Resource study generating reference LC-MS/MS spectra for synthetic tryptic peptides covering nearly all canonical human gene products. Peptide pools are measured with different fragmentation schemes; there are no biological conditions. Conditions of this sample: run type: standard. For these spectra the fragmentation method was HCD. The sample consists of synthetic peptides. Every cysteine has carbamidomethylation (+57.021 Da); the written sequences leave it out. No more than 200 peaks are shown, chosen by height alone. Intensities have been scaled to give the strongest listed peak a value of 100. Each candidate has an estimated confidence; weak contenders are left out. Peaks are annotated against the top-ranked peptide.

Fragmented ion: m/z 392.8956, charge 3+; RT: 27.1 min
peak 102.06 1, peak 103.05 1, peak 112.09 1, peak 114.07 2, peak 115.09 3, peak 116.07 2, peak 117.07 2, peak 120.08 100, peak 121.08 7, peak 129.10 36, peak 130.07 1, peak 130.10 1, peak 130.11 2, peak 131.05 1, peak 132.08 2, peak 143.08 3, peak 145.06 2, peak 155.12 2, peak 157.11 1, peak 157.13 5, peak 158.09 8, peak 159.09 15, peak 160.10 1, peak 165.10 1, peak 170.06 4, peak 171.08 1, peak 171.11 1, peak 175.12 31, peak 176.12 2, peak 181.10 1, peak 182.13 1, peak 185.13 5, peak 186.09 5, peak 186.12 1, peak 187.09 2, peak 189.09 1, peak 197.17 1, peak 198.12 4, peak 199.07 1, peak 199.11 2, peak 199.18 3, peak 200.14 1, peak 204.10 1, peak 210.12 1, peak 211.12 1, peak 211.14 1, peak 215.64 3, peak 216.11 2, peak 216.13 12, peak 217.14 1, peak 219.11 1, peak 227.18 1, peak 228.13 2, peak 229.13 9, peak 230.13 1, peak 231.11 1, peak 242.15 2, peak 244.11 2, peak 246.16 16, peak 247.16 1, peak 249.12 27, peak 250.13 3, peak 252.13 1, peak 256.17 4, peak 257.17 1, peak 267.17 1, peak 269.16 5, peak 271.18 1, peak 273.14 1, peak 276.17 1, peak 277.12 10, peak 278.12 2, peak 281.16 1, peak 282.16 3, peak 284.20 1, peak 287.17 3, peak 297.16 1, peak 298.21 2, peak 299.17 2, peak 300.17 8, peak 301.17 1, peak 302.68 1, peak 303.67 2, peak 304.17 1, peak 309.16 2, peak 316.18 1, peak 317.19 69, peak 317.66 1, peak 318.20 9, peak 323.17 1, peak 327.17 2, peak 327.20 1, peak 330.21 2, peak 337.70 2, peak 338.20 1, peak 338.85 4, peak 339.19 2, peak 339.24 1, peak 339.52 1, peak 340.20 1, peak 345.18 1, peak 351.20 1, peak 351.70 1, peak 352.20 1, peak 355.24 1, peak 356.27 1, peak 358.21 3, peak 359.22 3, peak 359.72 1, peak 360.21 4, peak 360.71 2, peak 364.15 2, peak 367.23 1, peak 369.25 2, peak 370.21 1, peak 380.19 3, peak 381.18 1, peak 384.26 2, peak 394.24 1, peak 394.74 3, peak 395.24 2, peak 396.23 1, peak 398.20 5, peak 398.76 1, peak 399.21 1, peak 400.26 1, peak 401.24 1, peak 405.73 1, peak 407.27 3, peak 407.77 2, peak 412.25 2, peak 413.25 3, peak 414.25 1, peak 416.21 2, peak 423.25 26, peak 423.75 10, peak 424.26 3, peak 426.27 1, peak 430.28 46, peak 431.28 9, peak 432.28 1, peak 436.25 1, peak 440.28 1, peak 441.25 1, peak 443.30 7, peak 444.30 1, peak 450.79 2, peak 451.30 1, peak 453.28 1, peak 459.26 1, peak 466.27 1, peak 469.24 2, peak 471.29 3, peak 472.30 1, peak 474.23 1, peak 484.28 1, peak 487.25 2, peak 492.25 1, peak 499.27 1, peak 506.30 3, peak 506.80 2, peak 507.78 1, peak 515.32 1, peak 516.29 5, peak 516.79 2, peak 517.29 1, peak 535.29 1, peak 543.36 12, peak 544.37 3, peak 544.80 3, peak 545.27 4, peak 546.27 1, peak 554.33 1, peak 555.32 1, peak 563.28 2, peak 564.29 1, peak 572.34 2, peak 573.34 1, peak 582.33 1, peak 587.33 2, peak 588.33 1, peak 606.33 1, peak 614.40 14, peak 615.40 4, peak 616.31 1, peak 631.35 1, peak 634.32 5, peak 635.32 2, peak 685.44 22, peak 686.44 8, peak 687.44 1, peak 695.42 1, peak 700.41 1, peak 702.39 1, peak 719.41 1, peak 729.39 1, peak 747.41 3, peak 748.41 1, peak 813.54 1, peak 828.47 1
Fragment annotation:
175.12	y(1)+ +R
246.16	y(2)+ +A
317.19	y(3)+ +A
430.28	y(4)+ +L
215.64	y(4)++
543.36	y(5)+ +L
614.40	y(6)+ +A
685.44	y(7)+ +A
813.54	y(8)+ +K
407.27	y(8)++
450.79	y(9)++ +S
277.12	b(2)+ +FE
364.15	b(3)+ +S
492.25	b(4)+ +K
563.28	b(5)+ +A
634.32	b(6)+ +A
317.66	b(6)++
747.41	b(7)+ +L
466.27	b(9)++ +LA
158.09	y(1)-NH3+
229.13	y(2)-NH3+
300.17	y(3)-NH3+
413.25	y(4)-NH3+
398.76	y(8)-NH3++
506.30	y(10)-H2O++
474.23	b(4)-H2O+
545.27	b(5)-H2O+
273.14	b(5)-H2O++
616.31	b(6)-H2O+
729.39	b(7)-H2O+
249.12	a(2)+
535.29	a(5)+
606.33	a(6)+
719.41	a(7)+
115.09	AA-CO internal
143.08	AA internal
157.13	AL-CO internal
185.13	AL internal
198.12	SK-H2O internal
199.18	LL-CO internal
200.14	KA internal
216.13	SK internal
227.18	LL internal
256.17	AAL internal
269.16	SKA-H2O internal
271.18	KAA internal
287.17	SKA internal
298.21	ALL internal
327.17	ESK-H2O internal
345.18	ESK internal
358.21	SKAA internal
369.25	AALL internal
384.26	KAAL internal
416.21	ESKA internal
102.06	imm. E
112.09	imm. R-NH3
120.08	imm. F
121.08	imm. F M+1
176.12	y(1)+ M+1
217.14	SK internal M+1
230.13	y(2)-NH3+ M+1
247.16	y(2)+ M+1
250.13	a(2)+ M+1
278.12	b(2)+ M+1
301.17	y(3)-NH3+ M+1
318.20	y(3)+ M+1
407.77	y(8)++ M+1
431.28	y(4)+ M+1
432.28	y(4)+ M+2
506.80	y(10)-H2O++ M+1
544.37	y(5)+ M+1
546.27	b(5)-H2O+ M+1
615.40	y(6)+ M+1
635.32	b(6)+ M+1
686.44	y(7)+ M+1
687.44	y(7)+ M+2
748.41	b(7)+ M+1
Likeliest peptide: FESKAALLAAR, 99%
Monoisotopic mass: 1175.6663 Da
Mass error: -1.1 ppm
Backbone bonds with an ion: 9 of 10
Observed mass: 1175.665 Da
Order not shown by the fragments: F1-E2